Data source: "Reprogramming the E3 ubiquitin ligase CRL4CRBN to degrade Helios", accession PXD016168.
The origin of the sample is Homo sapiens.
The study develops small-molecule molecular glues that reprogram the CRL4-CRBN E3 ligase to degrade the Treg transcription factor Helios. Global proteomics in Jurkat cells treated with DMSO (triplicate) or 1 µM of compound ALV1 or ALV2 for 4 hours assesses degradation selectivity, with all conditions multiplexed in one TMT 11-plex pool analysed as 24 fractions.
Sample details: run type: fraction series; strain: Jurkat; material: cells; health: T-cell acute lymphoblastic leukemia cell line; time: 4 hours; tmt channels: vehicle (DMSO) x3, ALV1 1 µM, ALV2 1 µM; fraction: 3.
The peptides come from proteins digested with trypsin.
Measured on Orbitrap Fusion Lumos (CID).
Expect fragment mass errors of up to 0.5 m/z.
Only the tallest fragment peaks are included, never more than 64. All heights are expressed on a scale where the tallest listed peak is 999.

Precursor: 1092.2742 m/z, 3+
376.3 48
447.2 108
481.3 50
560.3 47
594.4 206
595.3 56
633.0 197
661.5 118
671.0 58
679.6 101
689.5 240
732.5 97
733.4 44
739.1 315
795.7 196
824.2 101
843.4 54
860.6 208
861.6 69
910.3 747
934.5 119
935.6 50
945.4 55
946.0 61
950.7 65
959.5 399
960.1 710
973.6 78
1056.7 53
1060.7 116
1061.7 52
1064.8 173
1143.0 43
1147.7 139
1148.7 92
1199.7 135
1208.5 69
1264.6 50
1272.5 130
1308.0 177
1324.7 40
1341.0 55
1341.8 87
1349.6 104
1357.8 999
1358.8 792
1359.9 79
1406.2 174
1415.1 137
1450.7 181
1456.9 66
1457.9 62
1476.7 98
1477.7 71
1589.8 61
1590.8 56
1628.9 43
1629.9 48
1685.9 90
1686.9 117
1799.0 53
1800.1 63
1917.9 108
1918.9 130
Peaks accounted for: 376.3 -> y1 | 447.2 -> y2 | 560.3 -> y3 | 661.5 -> y4 | 732.5 -> y5 | 860.6 -> y6 | 973.6 -> y7 | 1060.7 -> y8 | 1147.7 -> y9 | 1357.8 -> y11 | 679.6 -> y11++ | 1456.9 -> y12 | 1685.9 -> y15 | 1799.0 -> y16 | 481.3 -> b2 | 594.4 -> b3 | 934.5 -> b6 | 1264.6 -> b9 | 633.0 -> b9++ | 689.5 -> b10++ | 1476.7 -> b11 | 739.1 -> b11++ | 1589.8 -> b12 | 795.7 -> b12++ | 824.2 -> b13++ | 910.3 -> b15++ | 1917.9 -> b16 | 959.5 -> b16++ | 1064.8 -> b18++ | 1272.5 -> b22++ | 1308.0 -> b23++ | 1415.1 -> b25++ | 1450.7 -> b26++ | 1629.9 -> b13-NH3 | 1686.9 -> b14-NH3 | 950.7 -> b16-H2O++ | 1406.2 -> b25-NH3++ or b25-H2O++ | 595.3 -> b3 iso1 | 733.4 -> y5 iso1 | 861.6 -> y6 iso1 | 935.6 -> b6 iso1 | 1061.7 -> y8 iso1 | 1148.7 -> y9 iso1 | 1358.8 -> y11 iso1 | 1457.9 -> y12 iso1 | 1477.7 -> b11 iso1 | 1590.8 -> b12 iso1 | 1800.1 -> y16 iso1 | 1918.9 -> b16 iso1
Matches:
  (+229.16)-NHLPQDSQDLVLGGDVPISSIQATIAK(+229.16) (prob. 99%)
Modifications: a TMT 6/10/11-plex tag on the N-terminus and a TMT 6/10/11-plex tag on K27; Elemental formula: C138[13C]8H242N36[15N]2O46; Monoisotopic mass: 3273.7975 Da; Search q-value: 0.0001; Taxon: Homo sapiens; Order taken from the database: N1-H2, P4-D6, S7-D9, G14-D15, P17-I18